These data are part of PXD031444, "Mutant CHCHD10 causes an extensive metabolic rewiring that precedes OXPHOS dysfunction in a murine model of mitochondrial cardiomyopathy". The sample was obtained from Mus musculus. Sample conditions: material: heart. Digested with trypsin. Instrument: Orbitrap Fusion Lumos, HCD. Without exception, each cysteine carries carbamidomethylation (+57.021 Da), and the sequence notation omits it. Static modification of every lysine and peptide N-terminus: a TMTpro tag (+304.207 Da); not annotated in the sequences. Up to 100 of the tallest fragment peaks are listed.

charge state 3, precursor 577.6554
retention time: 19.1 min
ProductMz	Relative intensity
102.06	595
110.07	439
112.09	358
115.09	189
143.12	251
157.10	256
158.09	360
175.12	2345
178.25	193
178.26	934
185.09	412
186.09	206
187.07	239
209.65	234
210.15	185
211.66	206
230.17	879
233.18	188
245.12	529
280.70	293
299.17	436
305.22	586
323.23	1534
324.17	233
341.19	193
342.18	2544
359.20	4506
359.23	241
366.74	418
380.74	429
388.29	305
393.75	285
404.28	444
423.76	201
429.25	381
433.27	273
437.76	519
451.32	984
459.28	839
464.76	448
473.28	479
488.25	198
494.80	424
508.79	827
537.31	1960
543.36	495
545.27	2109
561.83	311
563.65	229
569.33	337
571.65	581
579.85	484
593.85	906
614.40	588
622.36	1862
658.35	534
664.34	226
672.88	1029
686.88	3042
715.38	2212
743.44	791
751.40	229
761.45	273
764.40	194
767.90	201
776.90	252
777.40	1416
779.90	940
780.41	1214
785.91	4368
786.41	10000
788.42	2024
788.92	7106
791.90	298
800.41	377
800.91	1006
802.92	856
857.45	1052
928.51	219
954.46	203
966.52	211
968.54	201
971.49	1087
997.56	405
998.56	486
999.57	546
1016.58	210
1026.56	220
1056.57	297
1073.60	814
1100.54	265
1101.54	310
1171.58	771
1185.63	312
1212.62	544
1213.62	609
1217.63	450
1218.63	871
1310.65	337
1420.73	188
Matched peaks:
ion	m/z
y1 +R	175.12
y3 +PS	359.20
y4 +E	488.25
y5 +G	545.27
y6 +I	658.35
y7 +G	715.38
y8 +A	786.41
y9 +A	857.45
y10 +N	971.49
y11 +E	1100.54
y12 +A	1171.58
y13²⁺ +R	664.34
b1 +V	404.28
b2²⁺ +R	280.70
b4²⁺ +AE	380.74
b5²⁺ +N	437.76
b6²⁺ +A	473.28
b7 +A	1016.58
b7²⁺	508.79
b8 +G	1073.60
b8²⁺	537.31
b9²⁺ +I	593.85
b10²⁺ +G	622.36
b11²⁺ +E	686.88
y1-NH3	158.09
y2-NH3	245.12
y3-H2O	341.19
y3-NH3	342.18
y10-NH3	954.46
y13-NH3	1310.65
b2-NH3	543.36
b3-NH3	614.40
b4-NH3	743.44
b5-NH3²⁺	429.25
b6-NH3	928.51
b6-NH3²⁺	464.76
b8-NH3	1056.57
p-H2O³⁺	571.65
internal PS-CO	157.10
internal PS	185.09
internal NA	186.09
internal GE	187.07
internal AGIG	299.17
Imm-E	102.06
Imm-R-NH3	112.09
intact tag	305.22
y11 iso1	1101.54
Assignment: VRAENAAGIGEPSR (0.99)
PTMs: only the fixed ones
Calculated mass: 1729.9396 Da
Error: +2.8 ppm
Share of listed intensity explained: 56%
Backbone bonds with an ion: 12 of 13
From protein: Titin (Ttn, A2ASS6)
Taxon: Mus musculus
Order not fixed by the main ion series: P12-S13